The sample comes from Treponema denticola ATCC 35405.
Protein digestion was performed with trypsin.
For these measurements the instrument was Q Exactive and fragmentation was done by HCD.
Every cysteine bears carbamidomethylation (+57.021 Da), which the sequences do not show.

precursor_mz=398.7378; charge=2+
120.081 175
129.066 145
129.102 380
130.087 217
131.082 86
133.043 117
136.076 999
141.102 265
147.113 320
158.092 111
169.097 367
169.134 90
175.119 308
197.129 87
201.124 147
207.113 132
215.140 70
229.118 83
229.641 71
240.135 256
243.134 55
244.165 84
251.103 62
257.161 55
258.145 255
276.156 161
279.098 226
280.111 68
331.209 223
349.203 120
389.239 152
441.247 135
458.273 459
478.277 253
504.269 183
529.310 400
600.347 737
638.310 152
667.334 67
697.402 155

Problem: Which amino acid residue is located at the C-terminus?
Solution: R (arginine).

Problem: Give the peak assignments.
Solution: 158.092 -> y1-NH3+, 169.134 -> a2+, 175.119 -> y1+, 197.129 -> b2+, 229.641 -> y4++, 240.135 -> PAA internal, 257.161 -> y2-NH3+, 349.203 -> y7++, 441.247 -> y4-NH3+, 458.273 -> y4+, 529.310 -> y5+, 600.347 -> y6+, 697.402 -> y7+

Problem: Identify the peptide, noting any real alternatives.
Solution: VPAAPSVR
Probability correct: 0.99
Other candidates: none

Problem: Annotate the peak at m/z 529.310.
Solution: The annotation at m/z 529.310 is y5+, which stands for the last 5 residues (APSVR), charge 1+.

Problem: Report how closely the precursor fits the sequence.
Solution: The deviation from the calculated m/z of 398.7374 is +1.0 ppm.

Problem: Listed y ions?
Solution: y1, y4, y5, y6 and y7.

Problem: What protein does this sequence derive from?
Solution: Redox-sensing transcriptional repressor Rex (rex, Q73LF2), residues 6 to 13.